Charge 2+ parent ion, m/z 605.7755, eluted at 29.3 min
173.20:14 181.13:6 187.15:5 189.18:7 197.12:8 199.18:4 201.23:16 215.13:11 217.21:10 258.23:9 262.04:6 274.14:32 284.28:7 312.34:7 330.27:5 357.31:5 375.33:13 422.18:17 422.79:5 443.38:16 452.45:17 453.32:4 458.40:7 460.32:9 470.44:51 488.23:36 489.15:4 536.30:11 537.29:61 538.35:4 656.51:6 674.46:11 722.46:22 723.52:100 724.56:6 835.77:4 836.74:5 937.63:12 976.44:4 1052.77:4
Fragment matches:
y3 +M[Oxidation]QK	422.18
y4 +N[Deamidated]	537.29
y5 +W	723.52
y7 +TL	937.63
b3 +SAD	274.14
b4 +T	375.33
b5 +L	488.23
b6 +W	674.46
y2-NH3	258.23
b4-H2O	357.31
b5-H2O	470.44
b6-H2O	656.51
a5 or y7-H2O++	460.32
b5 M+1	489.15
y4 M+1	538.35
y5 M+1	724.56
Best hit: SADTLWN[Deamidated]M[Oxidation]QK, strong; alternatively SADTLWNM[Oxidation]Q[Deamidated]K, very weak
The fragments leave the site open.
Elemental formula: C51H79N13O19S; Theoretical neutral mass: 1209.5336 Da; Precursor mass error: +2.4 ppm; Protein match: L-lactate dehydrogenase C chain (Ldhc, P00342); Location: 319-328; Organism: Mus musculus; Order not shown by the fragments: S1-D3, M8-K10

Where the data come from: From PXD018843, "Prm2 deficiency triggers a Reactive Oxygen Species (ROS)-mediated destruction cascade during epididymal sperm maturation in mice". The sample is from Mus musculus. The sample was digested using trypsin. Measured on LTQ Orbitrap Elite (CID). Expect fragment mass errors of up to 0.5 m/z.